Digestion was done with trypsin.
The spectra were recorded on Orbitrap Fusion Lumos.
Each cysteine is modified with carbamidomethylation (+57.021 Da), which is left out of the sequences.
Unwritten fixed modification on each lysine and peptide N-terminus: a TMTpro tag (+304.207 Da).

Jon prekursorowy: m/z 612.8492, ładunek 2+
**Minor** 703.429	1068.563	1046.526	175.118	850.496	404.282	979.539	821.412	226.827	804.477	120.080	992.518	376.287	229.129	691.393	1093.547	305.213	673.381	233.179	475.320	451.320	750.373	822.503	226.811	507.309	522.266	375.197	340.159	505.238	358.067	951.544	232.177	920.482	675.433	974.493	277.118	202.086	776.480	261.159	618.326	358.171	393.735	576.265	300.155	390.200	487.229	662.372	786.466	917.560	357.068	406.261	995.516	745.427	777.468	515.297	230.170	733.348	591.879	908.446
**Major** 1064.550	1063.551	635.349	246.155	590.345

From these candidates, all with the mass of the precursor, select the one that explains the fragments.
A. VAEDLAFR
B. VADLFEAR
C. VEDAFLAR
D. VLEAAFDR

B, which is VADLFEAR. The b and y ion matches total 5 for A, 13 for B, 5 for C and 3 for D.

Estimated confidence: 99%
Marked peaks: y1 at 175.118, y2 at 246.155, y3 at 375.197, y4 at 522.266, y5 at 635.349, y6 at 750.373, y7 at 821.412, b1 at 404.282, b2 at 475.320, b3 at 590.345, b4 at 703.429, b5 at 850.496, b6 at 979.539, y2-NH3 at 229.129, y3-NH3 at 358.171, y4-NH3 at 505.238, y5-NH3 at 618.326, y6-NH3 at 733.348, a1 at 376.287, a4 at 675.433, a5 at 822.503, a6 at 951.544, internal-LF at 261.159, internal-FE at 277.118, internal-ADL at 300.155, internal-LFE at 390.200, imm. F at 120.080, intact tag at 305.213